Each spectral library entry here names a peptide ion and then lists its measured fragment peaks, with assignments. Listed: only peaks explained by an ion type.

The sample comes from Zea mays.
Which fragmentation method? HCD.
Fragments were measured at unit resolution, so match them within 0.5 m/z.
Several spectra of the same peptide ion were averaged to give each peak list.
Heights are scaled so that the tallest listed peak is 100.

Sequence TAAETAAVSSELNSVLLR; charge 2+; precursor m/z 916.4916
m=145.16;h=6 a2
m=173.08;h=14 b2
m=175.15;h=12 y1
m=226.23;h=6 b3-18
m=244.16;h=15 b3
m=288.27;h=5 y2
m=345.24;h=4 a4
m=355.21;h=9 b4-18
m=373.27;h=9 b4
m=401.33;h=10 y3
m=456.34;h=7 b5-18
m=474.34;h=4 b5
m=500.39;h=6 y4
m=545.36;h=7 b6
m=587.48;h=8 y5
m=598.38;h=17 b7-18
m=616.40;h=9 b7
m=697.44;h=7 b8-18
m=698.47;h=4 b8-18 iso1
m=701.53;h=12 y6
m=702.45;h=4 y6 iso1
m=715.46;h=5 b8
m=814.59;h=16 y7
m=815.58;h=6 y7 iso1
m=943.67;h=11 y8
m=944.61;h=5 y8 iso1
m=1030.67;h=27 y9
m=1031.66;h=11 y9 iso1
m=1099.70;h=5 y10-18
m=1117.73;h=100 y10
m=1118.71;h=42 y10 iso1
m=1216.76;h=49 y11
m=1217.79;h=24 y11 iso1
m=1287.82;h=46 y12
m=1288.79;h=20 y12 iso1
m=1358.83;h=22 y13
m=1359.83;h=12 y13 iso1
m=1459.94;h=14 y14
m=1460.90;h=10 y14 iso1
P(correct): 99%

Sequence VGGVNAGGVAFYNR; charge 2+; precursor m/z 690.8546
m=136.01;h=9 imm. Y
m=186.18;h=12 a3
m=272.22;h=7 y2-17
m=285.25;h=30 a4
m=313.28;h=6 b4
m=399.22;h=9 a5
m=427.36;h=4 b5
m=481.33;h=7 b6-17
m=537.33;h=2 b7-18
m=595.37;h=6 b8-17
m=599.36;h=16 y4
m=670.41;h=35 y5
m=671.42;h=11 y5 iso1
m=769.48;h=11 y6
m=770.50;h=5 y6 iso1
m=826.53;h=25 y7
m=866.55;h=4 y8-17
m=883.55;h=100 y8
m=884.55;h=32 y8 iso1
m=954.58;h=46 y9
m=955.58;h=14 y9 iso1
m=1051.57;h=8 y10-17
m=1068.59;h=67 y10
m=1069.57;h=25 y10 iso1
m=1281.68;h=3 y13
P(correct): 99%

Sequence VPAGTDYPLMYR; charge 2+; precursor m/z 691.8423
m=136.04;h=10 imm. Y
m=169.12;h=65 a2
m=175.20;h=15 y1
m=197.17;h=28 b2
m=268.22;h=10 b3
m=325.23;h=9 b4
m=338.25;h=10 y2
m=469.29;h=8 y3
m=541.44;h=6 b6
m=582.44;h=6 y4
m=642.58;h=95 y11^2+
m=662.47;h=8 y5-17
m=679.51;h=84 y5
m=680.48;h=26 y5 iso1
m=683.13;h=23 precursor-18^2+
m=842.54;h=100 y6
m=843.55;h=35 y6 iso1
m=957.55;h=39 y7
m=958.55;h=15 y7 iso1
m=1058.57;h=22 y8
m=1059.57;h=8 y8 iso1
m=1097.58;h=8 y9-18
m=1115.59;h=99 y9
m=1116.58;h=41 y9 iso1
m=1168.59;h=6 y10-18
m=1186.67;h=99 y10
m=1187.66;h=48 y10 iso1
m=1283.69;h=15 y11
m=1284.67;h=8 y11 iso1
P(correct): 99%

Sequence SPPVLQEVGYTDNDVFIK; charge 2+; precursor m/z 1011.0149
m=147.12;h=35 y1
m=185.12;h=43 b2
m=260.29;h=18 y2
m=282.22;h=56 b3
m=363.32;h=15 b4-18
m=407.34;h=56 y3
m=494.41;h=54 b5
m=506.42;h=28 y4
m=604.43;h=13 b6-18 or y5-17
m=621.50;h=16 y5
m=622.47;h=28 b6
m=735.52;h=40 y6
m=751.47;h=35 b7
m=752.51;h=16 b7 iso1
m=850.57;h=58 b8 or y7
m=967.79;h=65 y17^2+
m=1114.69;h=30 y9
m=1171.63;h=100 y10
m=1172.65;h=46 y10 iso1
m=1270.72;h=51 y11
m=1271.73;h=37 y11 iso1
m=1399.72;h=32 y12
m=1400.78;h=20 b13
m=1510.83;h=33 y13-17
m=1511.80;h=14 y13-17 iso1
m=1527.85;h=26 y13
m=1528.86;h=16 y13 iso1
m=1640.96;h=31 y14
m=1641.90;h=21 y14 iso1
m=1836.96;h=26 y16
m=1838.02;h=24 y16 iso1
P(correct): 99%